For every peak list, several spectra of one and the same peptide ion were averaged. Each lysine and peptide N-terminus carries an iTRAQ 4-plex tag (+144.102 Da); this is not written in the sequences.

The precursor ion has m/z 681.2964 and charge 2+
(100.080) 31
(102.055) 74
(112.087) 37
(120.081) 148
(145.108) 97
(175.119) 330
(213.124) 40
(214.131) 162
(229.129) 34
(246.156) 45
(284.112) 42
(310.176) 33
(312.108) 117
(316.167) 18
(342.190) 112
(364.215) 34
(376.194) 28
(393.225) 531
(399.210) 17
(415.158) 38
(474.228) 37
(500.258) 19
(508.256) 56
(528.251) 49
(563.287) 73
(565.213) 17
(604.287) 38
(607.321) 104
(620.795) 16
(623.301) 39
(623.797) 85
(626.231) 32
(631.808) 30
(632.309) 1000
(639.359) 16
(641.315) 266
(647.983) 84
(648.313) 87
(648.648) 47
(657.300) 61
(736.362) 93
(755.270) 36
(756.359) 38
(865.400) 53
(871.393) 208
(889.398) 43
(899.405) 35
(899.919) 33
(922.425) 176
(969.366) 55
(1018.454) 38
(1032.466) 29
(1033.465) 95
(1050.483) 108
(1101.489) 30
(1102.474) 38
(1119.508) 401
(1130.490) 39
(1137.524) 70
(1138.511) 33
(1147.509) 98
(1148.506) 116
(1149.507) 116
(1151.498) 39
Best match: S[Phospho]QGEEVDFAR (confidence 99%)
Modified residues: phosphorylation on S1
Calculated mass: 1360.5782 Da
From protein: N(G),N(G)-dimethylarginine dimethylaminohydrolase 1 (Ddah1, Q9CWS0)
Location: 33-42
Species: Mus musculus
Order not fixed by the main ion series: none
Peak labels:
632.309: precursor-H3PO4 2+
393.225: y3
175.119: y1
871.393: b7-H3PO4
922.425: y8
120.081: immonium F
312.108: b1
342.190: b2-H3PO4
1050.483: y9
607.321: y5
145.108: whole tag
1033.465: y9-NH3
736.362: y6
102.055: immonium E
657.300: b5-H3PO4
508.256: y4
969.366: b7
865.400: y7
528.251: b4-H3PO4
246.156: y2
284.112: a1
756.359: b6-H3PO4
1018.454: b8-H3PO4
112.087: immonium R-NH3
755.270: b5
229.129: y2-NH3
626.231: b4
1032.466: y9-H2O
376.194: y3-NH3
399.210: b3-H3PO4

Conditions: This one is from Mus musculus. For these spectra the fragmentation method was HCD.